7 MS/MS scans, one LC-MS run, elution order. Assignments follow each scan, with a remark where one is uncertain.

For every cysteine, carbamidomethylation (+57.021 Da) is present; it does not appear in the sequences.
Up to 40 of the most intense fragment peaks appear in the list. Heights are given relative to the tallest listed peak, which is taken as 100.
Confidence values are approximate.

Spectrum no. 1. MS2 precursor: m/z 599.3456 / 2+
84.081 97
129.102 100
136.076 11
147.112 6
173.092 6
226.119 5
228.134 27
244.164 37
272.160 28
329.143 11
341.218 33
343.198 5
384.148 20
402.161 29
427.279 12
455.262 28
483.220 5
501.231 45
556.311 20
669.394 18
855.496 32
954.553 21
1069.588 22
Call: KDVSVITPNPK - near certain, 99%
Marked peaks: y1 = 147.112; y2 = 244.164; y4 = 455.262; y5 = 556.311; y6 = 669.394; y8 = 855.496; y9 = 954.553; y10 = 1069.588; b3 = 343.198; y1-H2O = 129.102; b2-H2O = 226.119; imm(K-NH3) = 84.081

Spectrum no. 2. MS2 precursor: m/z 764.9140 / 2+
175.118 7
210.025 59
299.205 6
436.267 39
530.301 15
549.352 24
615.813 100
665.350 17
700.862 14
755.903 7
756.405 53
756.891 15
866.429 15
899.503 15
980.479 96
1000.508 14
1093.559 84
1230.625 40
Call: KAVHINTQFEVSR - near certain, 99%
Marked peaks: y1 = 175.118; y7 = 866.429; y8 = 980.479; y9 = 1093.559; y10 = 1230.625; y10²⁺ = 615.813; y11²⁺ = 665.350; y12²⁺ = 700.862; b3 = 299.205; b4 = 436.267; b5 = 549.352; parent-H2O²⁺ = 755.903; parent-NH3²⁺ = 756.405

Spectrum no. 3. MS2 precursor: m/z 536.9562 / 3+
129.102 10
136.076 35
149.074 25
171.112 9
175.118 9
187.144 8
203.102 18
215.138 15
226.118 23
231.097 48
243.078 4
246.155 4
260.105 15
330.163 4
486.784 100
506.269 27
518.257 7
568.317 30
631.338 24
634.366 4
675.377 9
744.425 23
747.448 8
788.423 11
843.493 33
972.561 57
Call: MQTLYPQIKPYAR - near certain, 99%
Marked peaks: y1 = 175.118; y2 = 246.155; y4 = 506.269; y5 = 634.366; y6 = 747.448; y8 = 972.561; y8²⁺ = 486.784; y9²⁺ = 568.317; y11²⁺ = 675.377; b2 = 260.105; b2-NH3 = 243.078; int. TL-CO = 187.144; int. TL = 215.138; int. PQ = 226.118; imm(Y) = 136.076

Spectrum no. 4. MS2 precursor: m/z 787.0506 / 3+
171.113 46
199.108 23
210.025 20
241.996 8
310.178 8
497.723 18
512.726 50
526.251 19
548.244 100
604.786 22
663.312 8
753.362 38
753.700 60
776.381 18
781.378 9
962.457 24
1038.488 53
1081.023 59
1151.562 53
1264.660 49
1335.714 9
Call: TPSGTQNNSHAIIFDIHSEYK - very likely, 90%
Marked peaks: y2 = 310.178; y4 = 526.251; y5 = 663.312; y8 = 1038.488; y9 = 1151.562; y10 = 1264.660; y19²⁺ = 1081.023; y20³⁺ = 753.362; b2 = 199.108; b10²⁺ = 512.726; b11²⁺ = 548.244; b12²⁺ = 604.786; a2 = 171.113; parent-NH3³⁺ = 781.378; y20³⁺ iso1 = 753.700

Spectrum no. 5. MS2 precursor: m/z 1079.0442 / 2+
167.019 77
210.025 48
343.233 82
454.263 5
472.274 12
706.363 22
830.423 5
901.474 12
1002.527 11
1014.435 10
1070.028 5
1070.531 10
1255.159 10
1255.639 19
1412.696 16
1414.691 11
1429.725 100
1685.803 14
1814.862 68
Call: AWVEGERADEGLTTGIEPVK - toss-up, 60%
Marked peaks: y3 = 343.233; y4 = 472.274; b16 = 1685.803; b17 = 1814.862; y4-H2O = 454.263; parent-H2O²⁺ = 1070.028; parent-NH3²⁺ = 1070.531

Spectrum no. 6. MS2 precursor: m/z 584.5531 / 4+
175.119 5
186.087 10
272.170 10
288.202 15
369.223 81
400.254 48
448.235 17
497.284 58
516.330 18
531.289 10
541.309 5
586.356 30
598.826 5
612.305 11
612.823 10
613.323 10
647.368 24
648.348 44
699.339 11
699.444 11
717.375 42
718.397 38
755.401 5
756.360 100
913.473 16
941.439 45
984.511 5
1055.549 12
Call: KIKDLGMGAFYAVGQGSDQPPR - near certain, 99%
Marked peaks: y1 = 175.119; y2 = 272.170; y3 = 369.223; y4 = 497.284; y5 = 612.305; y6 = 699.339; y7 = 756.360; y9 = 941.439; b10²⁺ = 531.289; b11²⁺ = 612.823; b12²⁺ = 648.348; b14-H2O²⁺ = 717.375; int. GQ = 186.087; b11²⁺ iso1 = 613.323
Looks chimeric with: RGLDVVDTGAAISVPVGK (3+, m/z 585.33): y4 = 400.254; b5 = 541.309; y6 = 586.356; b7 = 755.401; b9 = 913.473; b10 = 984.511; b11 = 1055.549

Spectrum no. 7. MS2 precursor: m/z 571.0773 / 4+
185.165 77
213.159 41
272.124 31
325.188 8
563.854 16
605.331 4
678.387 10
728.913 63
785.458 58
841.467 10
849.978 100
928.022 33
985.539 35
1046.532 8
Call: IVVDGVELTNDLKQIEAIRR - very likely, 90%
Marked peaks: y9²⁺ = 563.854; y11²⁺ = 678.387; y12²⁺ = 728.913; y13²⁺ = 785.458; y14²⁺ = 849.978; y16²⁺ = 928.022; y17²⁺ = 985.539; b2 = 213.159; y14-NH3²⁺ = 841.467; a2 = 185.165; int. VDG = 272.124

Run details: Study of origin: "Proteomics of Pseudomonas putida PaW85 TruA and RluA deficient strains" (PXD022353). The sample material stems from Pseudomonas putida KT2440. Protease for the digest: trypsin. For these measurements the instrument was LTQ Orbitrap XL.